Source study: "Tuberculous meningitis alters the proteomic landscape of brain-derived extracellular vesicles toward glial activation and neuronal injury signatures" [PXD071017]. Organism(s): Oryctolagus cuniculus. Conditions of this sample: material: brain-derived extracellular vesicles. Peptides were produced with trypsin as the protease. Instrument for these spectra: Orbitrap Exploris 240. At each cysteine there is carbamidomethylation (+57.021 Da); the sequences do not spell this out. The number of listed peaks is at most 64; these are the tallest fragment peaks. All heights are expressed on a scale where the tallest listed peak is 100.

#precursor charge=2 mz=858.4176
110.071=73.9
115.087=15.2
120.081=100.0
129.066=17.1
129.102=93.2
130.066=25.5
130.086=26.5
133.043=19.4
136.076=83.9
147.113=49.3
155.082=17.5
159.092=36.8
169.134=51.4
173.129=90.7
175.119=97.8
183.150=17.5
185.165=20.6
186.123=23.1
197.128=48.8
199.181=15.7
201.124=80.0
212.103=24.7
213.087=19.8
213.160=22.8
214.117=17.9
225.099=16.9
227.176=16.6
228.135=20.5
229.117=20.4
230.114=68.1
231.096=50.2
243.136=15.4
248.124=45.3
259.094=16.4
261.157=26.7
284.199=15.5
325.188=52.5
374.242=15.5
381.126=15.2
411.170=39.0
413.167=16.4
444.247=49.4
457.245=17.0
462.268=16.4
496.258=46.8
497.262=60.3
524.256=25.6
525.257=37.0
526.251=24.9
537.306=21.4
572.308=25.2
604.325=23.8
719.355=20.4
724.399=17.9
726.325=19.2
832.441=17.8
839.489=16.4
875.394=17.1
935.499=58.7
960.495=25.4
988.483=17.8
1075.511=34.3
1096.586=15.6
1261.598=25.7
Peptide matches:
- SLEEACFTLQYLNK	fairly confident
Modifications: only the fixed ones
Elemental formula: C76H118N18O25S
Calculated monoisotopic mass: 1714.8236 Da
Precursor mass error: -1.7 ppm
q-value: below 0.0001
Source protein: Microtubule associated protein 1B (MAP1B, A0A5F9DI35)
Order not fixed by the main ion series: S1-L2, E3-Q10
Ion assignments: 120.081 imm. F, 129.102 y1-H2O, 130.086 y1-NH3, 133.043 imm. C(cam), 136.076 imm. Y, 147.113 y1, 173.129 a2, 201.124 b2, 261.157 y2, 374.242 y3, 537.306 y4
Likely also present: YTEHSTVGLAQQWDQLDQLGMR [z=3] - 175.119 y1, 604.325 y5, 719.355 y6, 832.441 y7, 875.394 b8, 960.495 y8, 988.483 b9, 1261.598 y10